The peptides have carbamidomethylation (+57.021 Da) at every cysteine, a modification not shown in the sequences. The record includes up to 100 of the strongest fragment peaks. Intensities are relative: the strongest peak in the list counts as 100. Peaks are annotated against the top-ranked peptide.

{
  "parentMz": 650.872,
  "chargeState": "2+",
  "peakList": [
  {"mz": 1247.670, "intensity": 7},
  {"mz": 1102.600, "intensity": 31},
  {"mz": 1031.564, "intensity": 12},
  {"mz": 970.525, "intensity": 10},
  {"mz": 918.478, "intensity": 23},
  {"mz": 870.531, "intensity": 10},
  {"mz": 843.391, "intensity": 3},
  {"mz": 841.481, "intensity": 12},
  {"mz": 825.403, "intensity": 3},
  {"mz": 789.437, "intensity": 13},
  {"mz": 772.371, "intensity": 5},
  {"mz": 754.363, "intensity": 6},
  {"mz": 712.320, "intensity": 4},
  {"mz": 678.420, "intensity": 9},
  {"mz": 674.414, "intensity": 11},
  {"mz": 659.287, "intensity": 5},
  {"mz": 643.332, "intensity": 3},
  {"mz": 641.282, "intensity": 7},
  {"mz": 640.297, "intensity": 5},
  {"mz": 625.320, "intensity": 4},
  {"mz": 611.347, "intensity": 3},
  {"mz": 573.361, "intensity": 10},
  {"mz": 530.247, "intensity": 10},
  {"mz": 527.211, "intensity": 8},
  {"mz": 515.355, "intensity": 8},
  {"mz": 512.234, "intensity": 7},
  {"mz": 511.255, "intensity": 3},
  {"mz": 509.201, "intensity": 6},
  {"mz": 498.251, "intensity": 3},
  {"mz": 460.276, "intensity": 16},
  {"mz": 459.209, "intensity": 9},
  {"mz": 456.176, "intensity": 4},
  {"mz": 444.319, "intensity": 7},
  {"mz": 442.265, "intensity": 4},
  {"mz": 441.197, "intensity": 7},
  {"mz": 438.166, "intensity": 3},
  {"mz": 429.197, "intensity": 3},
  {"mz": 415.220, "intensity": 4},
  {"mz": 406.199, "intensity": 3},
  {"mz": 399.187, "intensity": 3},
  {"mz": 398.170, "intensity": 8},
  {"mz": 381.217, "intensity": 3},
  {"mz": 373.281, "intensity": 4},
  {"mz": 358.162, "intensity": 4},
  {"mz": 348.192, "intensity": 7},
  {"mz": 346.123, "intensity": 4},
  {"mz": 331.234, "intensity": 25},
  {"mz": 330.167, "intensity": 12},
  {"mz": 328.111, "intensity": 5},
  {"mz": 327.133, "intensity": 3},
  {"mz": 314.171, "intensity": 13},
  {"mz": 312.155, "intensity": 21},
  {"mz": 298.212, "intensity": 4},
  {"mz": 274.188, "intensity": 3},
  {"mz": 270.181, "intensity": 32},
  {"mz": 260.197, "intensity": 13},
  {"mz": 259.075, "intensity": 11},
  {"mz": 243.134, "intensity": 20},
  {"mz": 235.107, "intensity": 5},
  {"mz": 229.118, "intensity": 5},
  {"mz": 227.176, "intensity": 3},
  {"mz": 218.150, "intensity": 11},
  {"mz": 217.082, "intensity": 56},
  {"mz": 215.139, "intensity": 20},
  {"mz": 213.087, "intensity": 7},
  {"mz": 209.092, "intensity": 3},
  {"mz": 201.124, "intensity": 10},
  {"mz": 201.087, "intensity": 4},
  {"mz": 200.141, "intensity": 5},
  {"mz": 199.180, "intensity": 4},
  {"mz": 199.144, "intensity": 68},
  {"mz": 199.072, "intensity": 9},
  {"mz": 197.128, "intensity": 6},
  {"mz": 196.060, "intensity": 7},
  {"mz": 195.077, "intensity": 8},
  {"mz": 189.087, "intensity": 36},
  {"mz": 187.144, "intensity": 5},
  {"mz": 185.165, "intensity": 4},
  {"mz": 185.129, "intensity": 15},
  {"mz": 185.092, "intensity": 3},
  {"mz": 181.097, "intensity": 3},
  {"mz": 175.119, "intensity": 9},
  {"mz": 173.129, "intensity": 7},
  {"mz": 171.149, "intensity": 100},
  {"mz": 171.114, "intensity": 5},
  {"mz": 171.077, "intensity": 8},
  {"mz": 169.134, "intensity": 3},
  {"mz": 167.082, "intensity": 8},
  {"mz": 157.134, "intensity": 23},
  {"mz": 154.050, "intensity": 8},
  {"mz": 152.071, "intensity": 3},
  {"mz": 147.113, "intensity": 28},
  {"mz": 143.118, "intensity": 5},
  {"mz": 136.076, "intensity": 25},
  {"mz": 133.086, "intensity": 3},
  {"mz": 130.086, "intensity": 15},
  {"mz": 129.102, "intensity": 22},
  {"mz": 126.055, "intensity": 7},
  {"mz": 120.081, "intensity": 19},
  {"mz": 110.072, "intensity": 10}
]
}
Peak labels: y1-H2O+ = 129.102, y1-NH3+ = 130.086, y1+ = 147.113, a2+ = 171.149, b2+ = 199.144, y2+ = 260.197, b3+ = 270.181, int DTI-H2O = 312.155, int ALE = 314.171, int EDT-H2O = 328.111, int DTI = 330.167, y3+ = 331.234, int EDT = 346.123, int LED = 358.162, int TIEA = 415.220, int ALED = 429.197, y4-H2O+ = 442.265, int LEDT = 459.209, y4+ = 460.276, y5+ = 573.361, y6+ = 674.414, y7+ = 789.437, y8+ = 918.478, y9+ = 1031.564, y10+ = 1102.600
Peptide candidates:
1. VVALEDTIEALK 99%
PTMs: none
Theoretical neutral mass: 1299.7286 Da
Bond coverage: 10 of 11
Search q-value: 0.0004
Order not shown by the fragments: none

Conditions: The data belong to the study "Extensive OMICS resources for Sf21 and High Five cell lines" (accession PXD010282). The study's record names Spodoptera frugiperda and Trichoplusia ni. The sample: strain: Sf21; material: cells; extract: tryptic peptides, high pH reversed-phase prefractionated; method: MaxQuant Andromeda peak list, HCD FTMS. Protease for the digest: trypsin. Fragment m/z values are singly charged equivalents where a charge could be assigned, and as recorded otherwise.